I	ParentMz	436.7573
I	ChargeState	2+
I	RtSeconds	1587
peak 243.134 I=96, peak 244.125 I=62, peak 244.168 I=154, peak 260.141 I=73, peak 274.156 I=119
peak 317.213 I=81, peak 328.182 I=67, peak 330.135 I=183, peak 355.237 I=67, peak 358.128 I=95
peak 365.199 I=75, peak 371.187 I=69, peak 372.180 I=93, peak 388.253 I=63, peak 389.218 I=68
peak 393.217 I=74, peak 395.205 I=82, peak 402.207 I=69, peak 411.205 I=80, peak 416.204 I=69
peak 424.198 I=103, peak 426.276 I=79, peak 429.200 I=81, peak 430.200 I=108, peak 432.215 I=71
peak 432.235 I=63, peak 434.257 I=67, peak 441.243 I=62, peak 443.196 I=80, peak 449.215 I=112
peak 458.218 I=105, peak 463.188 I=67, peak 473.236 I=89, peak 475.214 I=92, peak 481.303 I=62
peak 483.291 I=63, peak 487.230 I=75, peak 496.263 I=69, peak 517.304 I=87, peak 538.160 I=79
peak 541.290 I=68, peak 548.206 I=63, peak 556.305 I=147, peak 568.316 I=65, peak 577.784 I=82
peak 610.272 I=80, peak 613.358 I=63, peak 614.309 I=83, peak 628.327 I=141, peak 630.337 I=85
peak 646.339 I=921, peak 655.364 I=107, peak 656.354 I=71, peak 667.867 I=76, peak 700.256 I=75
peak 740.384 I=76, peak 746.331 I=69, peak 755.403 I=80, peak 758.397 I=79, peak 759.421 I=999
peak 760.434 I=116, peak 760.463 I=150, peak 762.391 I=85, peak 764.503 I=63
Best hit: ILEEAVAK [high]
Modifications: none
Molecular formula: C39H69N9O13
Monoisotopic mass: 871.5015 Da
Backbone bonds with an ion: 6 of 7
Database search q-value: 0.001
Source protein: Asparagine--tRNA ligase (asnS, A0A076J0M0)
Position in protein: 317-324
Organism: Phocaeicola dorei
Annotation:
317.21  y3
388.25  y4
429.20  internal EEAV
517.30  y5
556.31  b5
628.33  y6-H2O
646.34  y6
655.36  b6
759.42  y7

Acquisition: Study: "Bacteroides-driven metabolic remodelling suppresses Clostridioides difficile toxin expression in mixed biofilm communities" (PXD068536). Derived from Phocaeicola dorei CL02T00C15. Conditions of this sample: strain: CL02T00C15; medium: SAB+ broth. Proteins were digested with trypsin. The instrument was timsTOF Pro.